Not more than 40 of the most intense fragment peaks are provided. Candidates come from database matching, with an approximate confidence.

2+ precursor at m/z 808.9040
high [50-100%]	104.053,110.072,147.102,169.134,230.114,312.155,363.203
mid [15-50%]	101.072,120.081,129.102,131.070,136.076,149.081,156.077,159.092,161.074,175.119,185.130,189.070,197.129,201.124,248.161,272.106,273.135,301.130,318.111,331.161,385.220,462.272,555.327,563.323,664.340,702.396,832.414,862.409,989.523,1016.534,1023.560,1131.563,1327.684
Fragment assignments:
101.07  imm. Q
104.05  imm. M
110.07  imm. H
120.08  imm. F
129.10  y1-H2O
159.09  imm. W
248.16  y2
272.11  b3-H2O
312.16  int(PVD)
385.22  y3
555.33  y5
664.34  y11++
702.40  y6
1016.53  y8
1131.56  y9
1327.68  y11
Proposed peptide: ASMPVDWQFGLHTK (99%)
Modified residues: none
Formula: C74H109N19O20S
Theoretical neutral mass: 1615.7817 Da
Precursor error: +7.3 ppm
Backbone bonds with an ion: 7 of 13
From protein: Ion transport domain-containing protein (CHLRE_09g390578v5, A0A2K3DE40)
Protein positions: 159-172
Protein's organism: Chlamydomonas reinhardtii
Neutral mass: 1615.793 Da
Order not shown by the fragments: A1-M3, P4-V5, W7-Q8, G10-L11, T13-K14

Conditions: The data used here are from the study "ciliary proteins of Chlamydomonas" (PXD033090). The sample material stems from Chlamydomonas reinhardtii. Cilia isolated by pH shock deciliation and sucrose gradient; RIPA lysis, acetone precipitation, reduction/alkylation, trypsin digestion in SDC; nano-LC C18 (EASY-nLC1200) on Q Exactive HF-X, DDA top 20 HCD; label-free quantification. Conditions of this sample: strain: 21gr (CC-1690, mt+); genotype: wild type; material: cilia. The protein sample was treated with trypsin for digestion. Peptides were fragmented with HCD.